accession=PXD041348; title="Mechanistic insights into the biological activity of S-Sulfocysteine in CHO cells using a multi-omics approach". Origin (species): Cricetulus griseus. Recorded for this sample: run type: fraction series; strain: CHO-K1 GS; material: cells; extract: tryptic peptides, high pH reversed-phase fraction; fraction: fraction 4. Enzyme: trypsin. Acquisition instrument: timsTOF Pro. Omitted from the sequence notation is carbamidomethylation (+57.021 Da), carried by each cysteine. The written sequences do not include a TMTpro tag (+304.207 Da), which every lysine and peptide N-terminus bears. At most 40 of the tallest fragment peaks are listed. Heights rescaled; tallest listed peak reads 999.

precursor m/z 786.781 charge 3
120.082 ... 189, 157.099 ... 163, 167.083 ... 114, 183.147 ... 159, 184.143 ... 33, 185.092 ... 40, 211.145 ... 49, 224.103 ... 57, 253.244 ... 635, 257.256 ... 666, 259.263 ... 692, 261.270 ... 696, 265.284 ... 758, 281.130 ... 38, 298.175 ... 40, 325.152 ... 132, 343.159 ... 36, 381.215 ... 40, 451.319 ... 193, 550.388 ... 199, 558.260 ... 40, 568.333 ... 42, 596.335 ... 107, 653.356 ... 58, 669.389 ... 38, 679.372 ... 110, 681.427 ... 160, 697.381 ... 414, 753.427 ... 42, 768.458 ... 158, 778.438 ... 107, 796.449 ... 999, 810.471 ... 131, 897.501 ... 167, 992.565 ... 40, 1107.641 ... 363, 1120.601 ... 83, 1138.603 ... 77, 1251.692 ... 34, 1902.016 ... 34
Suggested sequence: SGFTVPSGTIPLSEMVK, secure
Elemental formula: C94[13C]14H178N20[15N]4O31S
Share of listed intensity explained: 50%
Backbone bonds with an ion: 10 of 16
Peptide ends: one end was not made by the enzyme
Stretches of unproven order: S1-F3, P6-T9, P11-L12
Peak identities:
* 120.082 = imm F
* 167.083 = PS-H2O internal
* 183.147 = IP-CO internal
* 185.092 = PS internal
* 211.145 = IP internal
* 298.175 = TVP internal
* 343.159 = PSGT internal
* 451.319 = y1
* 550.388 = y2
* 558.260 = PLSEM internal
* 596.335 = b3
* 669.389 = a4
* 679.372 = b4-H2O
* 681.427 = y3
* 697.381 = b4
* 768.458 = a5
* 778.438 = b5-H2O
* 796.449 = b5
* 810.471 = y4
* 897.501 = y5
* 992.565 = y6-H2O
* 1107.641 = y7
* 1120.601 = b9-H2O
* 1138.603 = b9
* 1251.692 = b10